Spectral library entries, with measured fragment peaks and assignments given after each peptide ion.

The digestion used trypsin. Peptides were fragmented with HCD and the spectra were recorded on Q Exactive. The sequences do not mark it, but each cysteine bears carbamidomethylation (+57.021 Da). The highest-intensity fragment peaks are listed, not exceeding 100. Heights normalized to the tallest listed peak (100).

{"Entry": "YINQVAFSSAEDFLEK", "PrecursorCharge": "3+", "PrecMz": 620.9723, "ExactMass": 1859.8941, "mass_to_charge": [129.102, 130.086, 131.082, 132.077, 136.076, 143.118, 147.076, 147.113, 157.061, 157.133, 159.076, 171.113, 175.118, 183.149, 185.128, 191.117, 199.181, 201.087, 201.123, 207.113, 217.098, 217.134, 219.150, 226.083, 228.134, 233.165, 235.108, 235.143, 243.109, 243.133, 245.128, 247.143, 249.160, 258.145, 261.160, 276.155, 277.155, 295.669, 299.172, 300.153, 309.666, 325.151, 342.177, 345.184, 356.189, 389.239, 391.198, 392.146, 392.197, 396.186, 408.225, 411.242, 413.216, 477.286, 487.299, 505.230, 505.284, 519.256, 536.307, 559.247, 562.915, 576.274, 590.336, 601.298, 615.360, 618.324, 627.388, 642.393, 644.340, 651.334, 654.274, 655.307, 656.326, 672.338, 676.846, 689.363, 714.424, 725.312, 726.302, 734.335, 762.367, 780.376, 800.894, 801.395, 819.397, 836.436, 838.397, 843.870, 851.413, 920.433, 938.446, 952.444, 989.456, 1007.464, 1023.479, 1025.477, 1154.533, 1172.547, 1225.581, 1243.597], "height": [14, 14, 16, 10, 100, 15, 10, 24, 10, 9, 11, 15, 17, 18, 9, 11, 9, 10, 12, 14, 11, 9, 17, 11, 11, 15, 19, 33, 60, 9, 21, 9, 86, 19, 19, 24, 28, 9, 11, 17, 10, 9, 37, 8, 10, 25, 14, 11, 38, 9, 19, 10, 24, 9, 17, 10, 9, 48, 34, 9, 10, 14, 11, 10, 21, 43, 12, 10, 11, 55, 11, 16, 10, 26, 23, 62, 19, 42, 12, 10, 15, 93, 21, 44, 9, 13, 20, 13, 87, 9, 81, 17, 13, 10, 28, 73, 8, 28, 8, 12], "ann": ["y1-H2O+", "y1-NH3+", "int SA-CO", "", "Y immonium", "int VA-CO", "", "y1+", "", "", "int SA", "int VA", "", "", "", "", "", "int AE", "", "int FS-CO", "int FS-H2O", "", "", "", "int IN", "int FL-CO", "int FS", "", "int NQ", "int LE", "", "", "a2+", "y2-H2O+", "int FL", "y2+", "b2+", "", "int QVA", "", "", "", "int NQV", "", "", "y3+", "b3+", "int EDF", "", "", "", "", "int NQVA", "", "", "int EDFL", "", "b4+", "y4+", "", "", "", "", "b5-NH3+", "", "b5+", "", "", "", "y5+", "", "", "", "b6-NH3+", "", "b6+", "", "", "", "", "y6-H2O+", "y6+", "", "", "b7-NH3+", "b7+", "", "", "y7+", "y8-H2O+", "y8+", "", "", "y9-H2O+", "", "y9+", "y10-H2O+", "y10+", "y11-H2O+", ""]}
ID confidence: very strong, 99%

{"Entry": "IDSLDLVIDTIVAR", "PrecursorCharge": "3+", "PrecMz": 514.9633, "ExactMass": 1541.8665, "mass_to_charge": [120.081, 124.076, 129.102, 131.070, 132.102, 136.075, 143.117, 157.133, 158.092, 171.112, 173.129, 175.119, 183.113, 183.149, 185.129, 185.165, 187.144, 189.087, 197.128, 199.070, 199.108, 199.180, 201.087, 201.123, 203.066, 213.160, 215.138, 217.082, 227.176, 229.117, 243.133, 246.156, 271.176, 280.181, 297.181, 298.140, 312.155, 316.150, 326.169, 328.189, 330.167, 342.203, 345.224, 370.200, 383.227, 385.231, 401.239, 411.223, 413.165, 429.235, 431.177, 441.270, 450.264, 455.281, 457.228, 458.308, 480.245, 496.328, 498.253, 499.238, 508.238, 510.289, 524.305, 526.250, 528.305, 530.246, 538.286, 542.321, 544.261, 559.356, 598.308, 607.305, 611.333, 612.325, 615.332, 625.320, 629.350, 639.336, 641.386, 643.331, 656.372, 657.346, 674.382, 675.273, 711.389, 728.423, 738.403, 756.414, 769.455, 787.466, 868.515, 886.539, 887.531, 984.512, 1096.636, 1114.634], "height": [5, 3, 3, 3, 3, 3, 3, 2, 1, 2, 5, 20, 6, 1, 1, 7, 6, 3, 3, 1, 7, 3, 1, 20, 4, 7, 3, 2, 4, 34, 3, 12, 1, 1, 1, 9, 6, 21, 2, 10, 5, 6, 48, 1, 3, 6, 5, 10, 7, 12, 16, 5, 1, 1, 3, 28, 3, 2, 3, 3, 3, 6, 1, 19, 5, 1, 1, 1, 34, 55, 4, 1, 2, 4, 1, 8, 6, 10, 1, 19, 22, 24, 100, 1, 1, 2, 5, 16, 19, 61, 6, 4, 3, 1, 1, 3], "ann": ["", "", "", "", "", "", "int VA-CO", "", "y1-NH3+", "int VA", "", "y1+", "", "", "", "int LV-CO", "int TI-CO", "int DT-CO", "int TI-H2O", "int DT-H2O", "", "", "", "a2+", "int DS", "int LV", "int TI", "int DT", "", "b2+", "", "y2+", "y5-H2O++", "y5++", "", "b3-H2O+", "int IDT-H2O", "b3+", "", "int DLV", "int IDT", "int LDL", "y3+", "", "", "y7-H2O++", "a4+", "b4-H2O+", "", "b4+", "int DSLD", "int LDLV", "", "", "", "y4+", "", "", "", "", "", "", "", "b5-H2O+", "", "", "", "", "b5+", "y5+", "", "", "", "", "", "", "a6+", "b6-H2O+", "", "", "y6-H2O+", "b6+", "y6+", "", "", "a7+", "b7-H2O+", "b7+", "y7-H2O+", "y7+", "", "y8+", "", "", "y10-H2O+", ""]}
ID confidence: very strong, 99%

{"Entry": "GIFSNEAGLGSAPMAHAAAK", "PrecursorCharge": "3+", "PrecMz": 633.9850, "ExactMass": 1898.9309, "mass_to_charge": [136.076, 143.118, 147.113, 171.076, 171.112, 175.119, 177.102, 181.096, 182.045, 183.149, 202.082, 205.097, 207.113, 211.144, 216.098, 218.150, 233.165, 235.107, 242.149, 244.092, 244.165, 258.108, 258.145, 263.069, 268.165, 273.160, 282.181, 289.187, 292.129, 294.181, 315.130, 318.181, 331.123, 349.150, 360.225, 372.150, 385.135, 398.710, 402.160, 405.213, 434.229, 442.156, 452.285, 457.241, 463.256, 478.193, 497.290, 506.255, 508.235, 544.259, 555.240, 562.795, 568.324, 572.265, 579.270, 591.310, 604.827, 606.255, 617.266, 625.854, 626.827, 650.298, 682.335, 684.301, 691.340, 699.361, 702.312, 719.336, 721.375, 723.324, 730.355, 731.346, 748.369, 759.339, 782.882, 783.375, 787.361, 791.884, 796.412, 834.365, 849.439, 856.410, 865.416, 867.448, 914.489, 920.475, 954.480, 957.465, 977.433, 986.526, 989.510, 993.490, 1007.509, 1011.503, 1023.517, 1027.581, 1065.429, 1124.581, 1181.606, 1252.646], "height": [27, 97, 12, 5, 27, 8, 5, 7, 6, 5, 7, 4, 13, 7, 4, 8, 6, 12, 6, 13, 6, 5, 4, 6, 5, 5, 5, 6, 5, 6, 8, 10, 9, 4, 12, 5, 5, 51, 6, 6, 8, 5, 4, 5, 12, 6, 12, 14, 4, 5, 4, 5, 13, 7, 4, 17, 5, 5, 6, 5, 17, 9, 6, 4, 6, 10, 6, 6, 6, 4, 5, 4, 14, 5, 5, 6, 8, 12, 100, 4, 6, 5, 18, 22, 5, 4, 21, 9, 16, 5, 5, 5, 13, 69, 6, 5, 5, 7, 26, 12], "ann": ["", "a2+", "y1+", "", "b2+", "", "", "", "", "", "int SN", "", "int FS-CO", "", "int GSA", "y2+", "", "int FS", "int AGL", "int NE", "", "int EAG", "int LGS", "", "", "", "", "y3+", "", "", "int NEA", "b3+", "int SNE", "int FSN", "y4+", "int NEAG", "", "y8++", "int SNEA", "b4+", "y9++", "", "", "", "", "int FSNE", "", "y11++", "int PMAHA", "", "", "y12++", "y6+", "", "int PMAHAA", "y13++", "", "", "", "", "y14++", "", "y7-NH3+", "", "a7+", "y7+", "b7-NH3+", "b7+", "", "", "", "", "y16++", "", "y17-H2O++", "y17-NH3++", "", "y17++", "y8+", "", "", "y18-H2O++", "y18++", "y9+", "", "", "y10+", "", "", "", "", "y11-H2O+", "", "y11+", "", "", "", "y12+", "y13+", "y14+"]}
ID confidence: very strong, 99%

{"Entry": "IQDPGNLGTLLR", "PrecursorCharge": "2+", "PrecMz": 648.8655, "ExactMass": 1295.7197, "mass_to_charge": [96.820, 101.071, 102.055, 104.053, 104.507, 119.081, 120.081, 129.102, 130.086, 131.118, 136.076, 143.118, 147.112, 155.081, 157.097, 171.113, 173.128, 175.119, 183.149, 187.144, 191.118, 197.128, 198.087, 199.107, 199.180, 201.123, 208.097, 214.154, 215.139, 216.097, 219.113, 225.123, 226.082, 227.174, 228.134, 230.077, 230.111, 233.165, 242.150, 243.133, 244.093, 246.156, 261.159, 269.124, 270.145, 277.118, 288.202, 327.202, 340.153, 343.161, 348.155, 357.176, 401.287, 417.239, 431.229, 462.266, 470.783, 484.228, 499.280, 513.797, 517.781, 518.280, 528.296, 559.357, 578.274, 583.326, 583.817, 595.813, 629.339, 631.352, 635.625, 641.301, 641.631, 641.969, 672.440, 728.340, 734.335, 744.412, 756.436, 758.404, 768.396, 800.933, 801.470, 843.500, 855.505, 857.468, 862.391, 866.443, 898.501, 904.405, 912.920, 937.474, 938.483, 940.556, 948.490, 966.446, 1034.539, 1052.508, 1055.583, 1129.581], "height": [16, 7, 10, 7, 5, 5, 48, 24, 5, 18, 13, 12, 6, 6, 4, 11, 7, 18, 4, 7, 30, 6, 4, 7, 4, 10, 4, 4, 18, 6, 26, 14, 4, 5, 8, 15, 7, 10, 34, 5, 31, 4, 5, 5, 4, 6, 5, 4, 7, 10, 20, 26, 4, 9, 4, 4, 21, 5, 7, 6, 10, 13, 6, 19, 6, 7, 6, 32, 5, 6, 4, 5, 4, 5, 8, 6, 5, 4, 12, 5, 4, 4, 7, 6, 10, 4, 8, 4, 12, 4, 7, 4, 4, 100, 6, 6, 5, 4, 45, 7], "ann": ["", "Q immonium", "", "", "", "", "", "", "", "", "", "", "", "", "", "", "", "y1+", "", "", "", "", "", "", "", "", "", "a2+", "", "", "", "b2-NH3+", "", "", "", "", "", "", "b2+", "", "", "", "", "int PGN", "", "", "y2+", "", "b3-NH3+", "", "", "b3+", "y3+", "", "", "y9-NH3++", "y9++", "", "", "", "", "", "y10++", "y5+", "", "", "y11-NH3++", "", "", "", "", "", "", "", "y6+", "", "", "", "", "", "", "", "", "y8+", "", "", "", "", "", "", "", "", "", "y9+", "", "", "", "", "y10+", ""]}
ID confidence: very strong, 99%

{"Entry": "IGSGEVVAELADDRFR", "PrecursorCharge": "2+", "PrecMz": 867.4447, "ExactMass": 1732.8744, "mass_to_charge": [120.081, 129.102, 136.075, 147.112, 159.076, 175.118, 199.180, 200.139, 201.123, 227.175, 240.134, 249.122, 258.145, 277.118, 322.186, 331.122, 373.172, 400.230, 412.181, 430.192, 444.212, 478.288, 515.276, 525.265, 529.259, 543.280, 545.277, 546.774, 557.329, 575.303, 576.285, 593.315, 596.308, 601.302, 614.339, 642.349, 645.845, 658.375, 660.850, 691.325, 708.350, 714.379, 729.344, 736.359, 738.868, 755.367, 762.350, 779.382, 782.386, 800.389, 801.381, 802.380, 810.894, 831.459, 838.434, 839.426, 842.422, 849.438, 850.417, 851.442, 852.434, 858.442, 859.933, 874.454, 875.440, 892.462, 923.946, 937.486, 941.481, 942.474, 955.510, 961.458, 971.525, 1004.474, 1005.475, 1010.531, 1021.513, 1028.533, 1033.979, 1034.548, 1063.516, 1075.513, 1085.585, 1086.570, 1092.543, 1093.560, 1099.019, 1141.575, 1172.544, 1174.591, 1218.612, 1232.612, 1256.603, 1273.653, 1320.710, 1328.628, 1361.650, 1491.710, 1492.694, 1559.749], "height": [28, 13, 18, 14, 6, 51, 19, 6, 7, 23, 29, 6, 6, 19, 20, 6, 7, 6, 7, 13, 6, 100, 16, 14, 22, 26, 6, 6, 36, 22, 8, 81, 15, 17, 7, 15, 27, 25, 6, 13, 6, 15, 6, 6, 12, 6, 14, 6, 18, 18, 8, 14, 19, 14, 14, 8, 19, 7, 8, 6, 7, 64, 81, 7, 12, 18, 7, 6, 6, 7, 8, 6, 19, 7, 17, 6, 6, 27, 17, 30, 6, 33, 36, 21, 19, 6, 7, 37, 17, 32, 13, 14, 23, 8, 14, 19, 7, 17, 8, 6], "ann": ["F immonium", "", "", "", "", "y1+", "", "", "", "", "b3-H2O+", "", "b3+", "", "y2+", "int GSGE", "int SGEV", "", "", "", "b5+", "y3+", "", "b6-H2O+", "", "b6+", "", "y9++", "", "y4-H2O+", "y4-NH3+", "y4+", "y10++", "", "", "b7+", "y11++", "", "", "y5-NH3+", "y5+", "", "", "", "y13++", "", "y6-NH3+", "y6+", "y14++", "", "", "y15-NH3++", "y15++", "", "", "", "b9+", "", "", "", "", "precursor-H2O++", "", "y7-H2O+", "y7-NH3+", "y7+", "", "b10-H2O+", "", "", "b10+", "", "", "y8-NH3+", "", "", "y8+", "", "", "", "", "y9-NH3+", "", "", "y9+", "", "", "b12+", "", "y10-NH3+", "", "", "b13+", "y11-NH3+", "", "", "", "", "", "b15+"]}
ID confidence: very strong, 99%

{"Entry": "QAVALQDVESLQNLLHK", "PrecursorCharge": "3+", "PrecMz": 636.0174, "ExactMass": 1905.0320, "mass_to_charge": [136.076, 143.118, 147.113, 155.081, 157.133, 159.076, 169.133, 171.113, 172.107, 173.128, 175.119, 185.092, 185.128, 197.128, 199.180, 200.103, 201.123, 214.155, 214.634, 227.175, 228.134, 229.118, 230.113, 233.165, 242.149, 244.092, 249.159, 250.119, 254.149, 261.160, 273.159, 277.154, 282.144, 284.171, 299.172, 318.181, 325.187, 332.189, 341.218, 352.197, 353.181, 357.174, 397.253, 428.261, 431.266, 447.220, 460.218, 465.283, 467.184, 488.279, 510.285, 543.263, 559.782, 560.307, 573.303, 616.808, 623.378, 624.386, 630.014, 631.344, 647.355, 648.356, 655.388, 690.332, 703.378, 703.869, 708.368, 712.378, 726.376, 731.369, 735.419, 736.465, 752.442, 768.923, 780.938, 781.435, 782.429, 804.439, 807.448, 838.456, 853.977, 865.512, 886.478, 886.977, 936.476, 944.489, 952.561, 975.523, 976.534, 992.516, 993.551, 1001.031, 1023.503, 1063.586, 1081.602, 1118.554, 1180.677, 1231.612, 1232.605, 1295.691], "height": [28, 32, 11, 9, 11, 8, 7, 15, 8, 7, 15, 8, 7, 8, 18, 10, 12, 5, 9, 8, 8, 10, 13, 22, 13, 7, 27, 5, 9, 13, 8, 9, 19, 10, 6, 33, 6, 5, 8, 8, 14, 6, 8, 100, 11, 12, 7, 6, 7, 7, 6, 13, 5, 11, 7, 6, 6, 11, 12, 7, 6, 9, 6, 11, 10, 16, 17, 12, 6, 5, 5, 7, 11, 10, 6, 8, 13, 12, 6, 5, 5, 18, 9, 25, 6, 11, 19, 6, 9, 18, 22, 6, 6, 5, 23, 6, 5, 6, 11, 8], "ann": ["", "", "y1+", "", "", "", "", "", "a2+", "", "", "", "", "", "", "b2+", "", "", "", "", "", "", "", "", "int AVA", "", "", "", "", "", "", "", "b3-NH3+", "y2+", "b3+", "", "", "", "int NLL", "b4-H2O+", "b4-NH3+", "int LQD", "y3+", "", "", "", "", "b5-H2O+", "", "", "", "", "", "", "", "", "", "y5+", "precursor-H2O+++", "", "", "y11++", "", "", "y12-H2O++", "y12-NH3++", "b7-H2O+", "y12++", "b7+", "", "y6-NH3+", "", "y6+", "y13++", "", "", "", "y14++", "b8-H2O+", "", "y15++", "y7+", "", "", "b9-H2O+", "", "y8+", "", "", "", "", "", "b10-H2O+", "y9-H2O+", "y9+", "", "y10+", "", "", "y11+"]}
ID confidence: very strong, 99%